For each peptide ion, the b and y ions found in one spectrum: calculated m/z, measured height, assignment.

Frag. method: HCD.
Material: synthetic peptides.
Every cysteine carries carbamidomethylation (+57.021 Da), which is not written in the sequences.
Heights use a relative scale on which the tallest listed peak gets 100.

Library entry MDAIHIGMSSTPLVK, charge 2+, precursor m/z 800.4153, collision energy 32
(919.4918,100) (y9)
(568.2548,78) (b5)
(318.1118,63) (b3)
(585.3210,63) (y11++)
(456.3181,59) (y4)
(1032.5758,50) (y10)
(681.3389,41) (b6)
(1169.6348,37) (y11)
(147.1128,29) (y1)
(246.1812,29) (y2)
(247.0747,21) (b2)
(1354.6494,16) (b13)
(1144.5126,15) (b11)
(731.4298,13) (y7)
(677.3816,10) (y13++)
(738.3604,10) (b7)
(869.4008,10) (b8)
(431.1959,7) (b4)
(862.4703,7) (y8)
(557.3657,6) (y5)
(641.8630,6) (y12++)
(644.3978,6) (y6)
(956.4329,6) (b9)
(1453.7178,6) (b14)
(621.2863,4) (b12++)
(734.8951,4) (y14++)
(359.2653,3) (y3)
(1043.4648,3) (b10)

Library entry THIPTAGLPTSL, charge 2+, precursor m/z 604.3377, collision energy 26
(791.4410,100) (b8)
(417.2344,72) (y4)
(352.1979,26) (b3)
(219.1339,21) (y2)
(678.3569,18) (b7)
(989.5414,13) (b10)
(239.1139,9) (b2)
(444.7505,8) (b9++)
(132.1019,6) (y1)
(396.2242,5) (b8++)
(495.2744,5) (b10++)
(856.4775,5) (y9)
(320.1816,4) (y3)
(621.3355,4) (b6)
(1076.5735,3) (b11)
(550.2984,2) (b5)
(538.7904,1) (b11++)
(587.3399,1) (y6)

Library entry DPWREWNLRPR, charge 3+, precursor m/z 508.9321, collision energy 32
(421.2432,100) (y6++)
(272.1717,33) (y2)
(485.7645,33) (y7++)

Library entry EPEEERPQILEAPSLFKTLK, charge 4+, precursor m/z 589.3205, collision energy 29
(467.2920,100) (y8++)
(933.5768,87) (y8)
(502.8106,46) (y9++)
(624.0314,31) (y16+++)
(623.8739,30) (y11++)
(567.3319,24) (y10++)
(636.4079,24) (y5)
(581.0172,23) (y15+++)
(836.5240,22) (y7)
(1004.6139,18) (y9)
(667.0456,17) (y17+++)
(1133.6565,16) (y10)
(710.0598,15) (y18+++)
(749.4920,13) (y6)
(147.1128,12) (y1)
(528.9835,9) (y14+++)
(361.2445,8) (y3)
(489.3395,7) (y4)
(680.4160,7) (y12++)
(792.9716,6) (y14++)
(375.2496,4) (y6++)
(611.3091,4) (b10++)
(1246.7406,4) (y11)
(260.1969,3) (y2)
(318.7076,3) (y5++)
(416.2517,3) (y11+++)
(711.3490,3) (b12++)
(227.1026,2) (b2)
(418.7657,2) (y7++)
(554.7671,2) (b9++)
(675.8304,2) (b11++)
(1359.8246,1) (y12)

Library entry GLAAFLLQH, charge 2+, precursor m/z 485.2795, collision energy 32
(171.1128,100) (b2)
(242.1499,86) (b3)
(156.0768,70) (y1)
(657.3719,57) (y5)
(397.2194,48) (y3)
(510.3035,44) (y4)
(799.4461,44) (y7)
(728.4090,36) (y6)
(284.1353,33) (y2)
(313.1870,13) (b4)
(329.1896,7) (y5++)
(460.2554,6) (b5)
(573.3395,6) (b6)
(364.7081,1) (y6++)